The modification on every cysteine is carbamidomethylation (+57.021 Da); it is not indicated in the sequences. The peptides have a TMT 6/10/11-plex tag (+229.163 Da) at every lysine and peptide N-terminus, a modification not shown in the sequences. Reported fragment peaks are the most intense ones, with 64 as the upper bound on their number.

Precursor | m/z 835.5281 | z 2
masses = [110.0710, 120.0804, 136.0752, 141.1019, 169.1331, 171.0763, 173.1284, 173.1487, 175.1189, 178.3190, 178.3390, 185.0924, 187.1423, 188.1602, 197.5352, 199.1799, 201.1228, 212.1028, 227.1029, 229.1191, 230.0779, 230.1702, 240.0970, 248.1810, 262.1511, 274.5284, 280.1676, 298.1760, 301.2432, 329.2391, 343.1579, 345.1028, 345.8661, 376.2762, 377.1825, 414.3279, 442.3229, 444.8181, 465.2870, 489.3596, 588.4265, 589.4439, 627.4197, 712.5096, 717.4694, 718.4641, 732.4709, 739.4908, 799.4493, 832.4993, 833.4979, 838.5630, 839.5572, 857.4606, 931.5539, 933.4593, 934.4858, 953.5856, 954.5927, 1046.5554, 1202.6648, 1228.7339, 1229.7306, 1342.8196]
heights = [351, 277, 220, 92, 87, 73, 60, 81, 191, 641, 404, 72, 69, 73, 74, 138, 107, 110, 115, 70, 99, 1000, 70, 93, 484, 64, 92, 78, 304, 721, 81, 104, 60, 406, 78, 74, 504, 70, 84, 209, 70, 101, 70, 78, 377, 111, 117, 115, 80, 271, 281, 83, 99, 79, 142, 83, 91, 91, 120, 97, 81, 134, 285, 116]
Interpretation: VLPSIVN[Deamidated]EVLK (prob. 99%)
Calculated mass: 1669.0432 Da
Error: -0.9 ppm
Explained intensity: 43%
Backbone bonds with an ion: 8 of 10
Source protein: Prohibitin-2 (PHB2, Q99623)
Protein positions: 132-142
Taxon: Homo sapiens
Precursor neutral mass: 1669.042 Da
Ion assignments: 230.1702 is cleaved tag, 329.2391 is b1, 442.3229 is b2, 376.2762 is y1, 717.4694 is y4, 301.2432 is a1, 833.4979 is y5 M+1, 832.4993 is y5, 489.3596 is y2, 1228.7339 is y9, 739.4908 is b5, 280.1676 is int(LPS-H2O), 953.5856 is b7, 838.5630 is b6, 298.1760 is int(LPS), 414.3279 is a2, 588.4265 is y3

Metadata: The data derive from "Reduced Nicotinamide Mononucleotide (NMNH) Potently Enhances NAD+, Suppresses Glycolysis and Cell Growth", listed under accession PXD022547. Biological source: Homo sapiens. Sample details: material: cultured cells. The sample was digested using trypsin. Acquisition: HCD on Orbitrap Fusion Lumos.